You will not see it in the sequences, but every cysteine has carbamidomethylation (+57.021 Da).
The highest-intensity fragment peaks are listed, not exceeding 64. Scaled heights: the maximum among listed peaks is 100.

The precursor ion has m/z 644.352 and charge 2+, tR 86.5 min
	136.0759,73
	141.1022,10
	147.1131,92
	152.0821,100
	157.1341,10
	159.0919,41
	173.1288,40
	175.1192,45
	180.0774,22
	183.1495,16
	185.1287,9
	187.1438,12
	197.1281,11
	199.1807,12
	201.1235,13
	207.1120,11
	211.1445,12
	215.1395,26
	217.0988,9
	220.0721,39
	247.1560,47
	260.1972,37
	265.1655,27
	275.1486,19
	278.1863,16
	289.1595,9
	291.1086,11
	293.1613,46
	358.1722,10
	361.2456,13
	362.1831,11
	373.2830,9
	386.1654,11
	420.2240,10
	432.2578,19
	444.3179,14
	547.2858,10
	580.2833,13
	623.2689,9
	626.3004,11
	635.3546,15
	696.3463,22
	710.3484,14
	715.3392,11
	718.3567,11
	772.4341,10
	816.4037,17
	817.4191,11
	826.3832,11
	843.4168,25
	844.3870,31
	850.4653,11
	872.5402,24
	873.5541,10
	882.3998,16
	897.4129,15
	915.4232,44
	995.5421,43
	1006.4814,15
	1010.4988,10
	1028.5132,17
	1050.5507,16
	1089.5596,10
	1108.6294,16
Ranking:
1. [Acetyl]-HLSYTAEALLK [favoured, 75%]
Neutral mass: 1286.689 Da
Labelled peaks: 152.0821 a1+, 147.1131 y1+, 136.0759 Imm-Y, 293.1613 b2+, 915.4232 b8+, 995.5421 y9+, 173.1288 int. LS-CO, 260.1972 y2+, 844.3870 b7+, 265.1655 a2+, 180.0774 b1+, 275.1486 b2-H2O+, 1028.5132 b9+, 1108.6294 y10+, 897.4129 b8-H2O+, 635.3546 parent-H2O++, 444.3179 y4+, 201.1235 int. LS, 826.3832 b7-H2O+, 362.1831 b3-H2O+, 715.3392 b6+, 626.3004 b5-H2O+, 157.1341 int. AL-CO, 1010.4988 b9-H2O+, 358.1722 b6++, 185.1287 int. AL, 373.2830 y3+

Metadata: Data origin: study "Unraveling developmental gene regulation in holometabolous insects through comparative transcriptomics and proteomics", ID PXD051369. Species of origin: Bombyx mori. Experimental condition: material: whole animal; time: egg, freshly laid (white); stage: egg. Proteolysis was carried out with trypsin. The peptide ions were fragmented by HCD; the mass spectrometer was Orbitrap Exploris 480.